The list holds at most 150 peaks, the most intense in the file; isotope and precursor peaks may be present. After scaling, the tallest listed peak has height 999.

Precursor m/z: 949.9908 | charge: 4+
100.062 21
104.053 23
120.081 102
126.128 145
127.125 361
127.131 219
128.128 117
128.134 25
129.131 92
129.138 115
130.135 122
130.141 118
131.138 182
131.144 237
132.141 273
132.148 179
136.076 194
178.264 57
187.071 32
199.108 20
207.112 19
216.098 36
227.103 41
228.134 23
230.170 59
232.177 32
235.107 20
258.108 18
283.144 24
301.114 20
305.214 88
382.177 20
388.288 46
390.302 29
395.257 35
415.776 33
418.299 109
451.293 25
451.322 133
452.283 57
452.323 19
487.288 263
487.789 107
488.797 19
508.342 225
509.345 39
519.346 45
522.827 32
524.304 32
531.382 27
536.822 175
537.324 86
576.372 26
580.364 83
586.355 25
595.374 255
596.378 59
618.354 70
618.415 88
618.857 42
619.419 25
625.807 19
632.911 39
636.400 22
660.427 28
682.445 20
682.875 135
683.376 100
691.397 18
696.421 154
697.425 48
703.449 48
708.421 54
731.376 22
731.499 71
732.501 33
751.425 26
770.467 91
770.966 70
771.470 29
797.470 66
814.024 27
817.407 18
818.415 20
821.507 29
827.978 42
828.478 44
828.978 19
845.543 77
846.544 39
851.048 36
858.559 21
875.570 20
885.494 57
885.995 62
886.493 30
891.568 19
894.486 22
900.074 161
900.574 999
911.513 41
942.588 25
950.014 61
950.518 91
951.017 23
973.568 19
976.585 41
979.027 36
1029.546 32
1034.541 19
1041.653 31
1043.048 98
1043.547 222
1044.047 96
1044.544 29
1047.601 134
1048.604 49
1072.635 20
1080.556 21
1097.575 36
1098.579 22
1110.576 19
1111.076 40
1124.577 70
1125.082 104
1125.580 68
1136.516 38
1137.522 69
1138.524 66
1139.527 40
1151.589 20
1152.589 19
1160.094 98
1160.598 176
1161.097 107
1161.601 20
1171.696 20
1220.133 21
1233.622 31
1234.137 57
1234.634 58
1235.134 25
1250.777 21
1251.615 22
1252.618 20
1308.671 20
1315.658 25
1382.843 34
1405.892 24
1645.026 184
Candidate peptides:
1. [+304.2071]-LTVLNMMK[+304.2071]DDEGEYAFYAGENTTSGK[+304.2071] (confident, 99%)
Elemental formula: C148[13C]21H265N33[15N]6O54S2
Monoisotopic mass: 3795.9157 Da
Intensity explained: 56%
Backbone bonds with an ion: 20 of 25
Taxon: Mus musculus
Order not shown by the fragments: M7-K8, E11-E13, Y17-A18, G19-E20
Annotation: 104.053 imm(M); 120.081 imm(F); 126.128 tag reporter; 127.125 tag reporter; 127.131 tag reporter; 128.128 tag reporter; 128.134 tag reporter; 129.131 tag reporter; 129.138 tag reporter; 130.135 tag reporter; 130.141 tag reporter; 131.138 tag reporter; 131.144 tag reporter; 132.141 tag reporter; 132.148 tag reporter; 136.076 imm(Y); 258.108 internal-AGE; 301.114 internal-GEN; 305.214 tag ion; 382.177 internal-YAF; 390.302 a1+; 418.299 b1+; 451.322 y1+; 452.323 y1+ M+1; 508.342 y2+; 509.345 y2+ M+1; 519.346 b2+; 595.374 y3+; 596.378 y3+ M+1; 618.415 b3+; 619.419 b3+ M+1; 696.421 y4+; 697.425 y4+ M+1; 731.499 b4+; 732.501 b4+ M+1; 770.467 b8++; 770.966 b8++ M+1; 771.470 b8++ M+2; 797.470 y5+; 827.978 b9++; 828.478 b9++ M+1; 828.978 b9++ M+2; 845.543 b5+; 846.544 b5+ M+1; 885.494 b10++; 885.995 b10++ M+1; 886.493 b10++ M+2; 894.486 y6-NH3+; 911.513 y6+; 976.585 b6+; 1034.541 b13-NH3++; 1043.048 b13++; 1043.547 b13++ M+1; 1044.047 b13++ M+2; 1044.544 b13++ M+3; 1080.556 y8-NH3+; 1097.575 y8+; 1098.579 y8+ M+1; 1124.577 b14++; 1125.082 b14++ M+1; 1125.580 b14++ M+2; 1151.589 y9-NH3+; 1152.589 y9-NH3+ M+1; 1160.094 b15++; 1160.598 b15++ M+1; 1161.097 b15++ M+2; 1161.601 b15++ M+3; 1233.622 b16++

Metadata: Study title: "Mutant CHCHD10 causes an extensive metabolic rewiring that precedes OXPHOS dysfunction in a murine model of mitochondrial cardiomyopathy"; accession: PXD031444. Material from Mus musculus was analysed. The sample: material: heart. The digestion used trypsin. The instrument in this experiment was Orbitrap Fusion Lumos; ions were fragmented by HCD.